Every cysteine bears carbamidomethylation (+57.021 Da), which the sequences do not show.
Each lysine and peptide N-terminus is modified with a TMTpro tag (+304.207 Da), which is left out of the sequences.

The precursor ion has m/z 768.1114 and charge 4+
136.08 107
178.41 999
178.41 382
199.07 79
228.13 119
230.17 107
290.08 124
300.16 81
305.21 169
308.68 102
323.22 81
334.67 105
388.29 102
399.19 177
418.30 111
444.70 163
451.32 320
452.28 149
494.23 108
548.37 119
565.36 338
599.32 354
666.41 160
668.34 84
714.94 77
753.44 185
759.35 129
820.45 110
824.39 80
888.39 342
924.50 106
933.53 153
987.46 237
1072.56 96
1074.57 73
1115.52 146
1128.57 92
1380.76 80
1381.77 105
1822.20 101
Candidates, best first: {"FM(ox)CEVQVEGYNYTGM(ox)GNSTNK": 0.99}
Modifications: oxidation on M2 and oxidation on M15; Error: -0.3 ppm; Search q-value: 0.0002; Protein: ATP-dependent RNA helicase A (DHX9, Q08211); Protein positions: 34-54; Measured neutral mass: 3068.416 Da; Order not shown by the fragments: V7-T13, G14-M15, G16-N17
Fragment assignments:
136.08 107 immonium Y
178.41 999 unknown
178.41 382 unknown
199.07 79 unknown
228.13 119 unknown
230.17 107 unknown
290.08 124 unknown
300.16 81 unknown
305.21 169 whole tag
308.68 102 unknown
323.22 81 unknown
334.67 105 unknown
388.29 102 unknown
399.19 177 unknown
418.30 111 unknown
444.70 163 unknown
451.32 320 y(1)+
452.28 149 b(1)+
494.23 108 unknown
548.37 119 unknown
565.36 338 y(2)+
599.32 354 b(2)+
666.41 160 y(3)+
668.34 84 unknown
714.94 77 unknown
753.44 185 y(4)+
759.35 129 b(3)+
820.45 110 unknown
824.39 80 b(4)-CH4SO+
888.39 342 b(4)+
924.50 106 y(6)+
933.53 153 unknown
987.46 237 b(5)+
1072.56 96 unknown
1074.57 73 unknown
1115.52 146 b(6)+
1128.57 92 y(8)+
1380.76 80 unknown
1381.77 105 unknown
1822.20 101 unknown

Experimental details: Derived from Homo sapiens. Recorded for this sample: strain: HCT116; material: cell lysate; extract: soluble fraction after 48-58 °C heat gradient; multiplexed treatments: water control, O-acetyl-ADP-ribose, ADP-ribose, nicotinamide, NAD, AMP (1 mM each). Enzymatic digestion was performed using trypsin. Acquired on Orbitrap Fusion Lumos with HCD.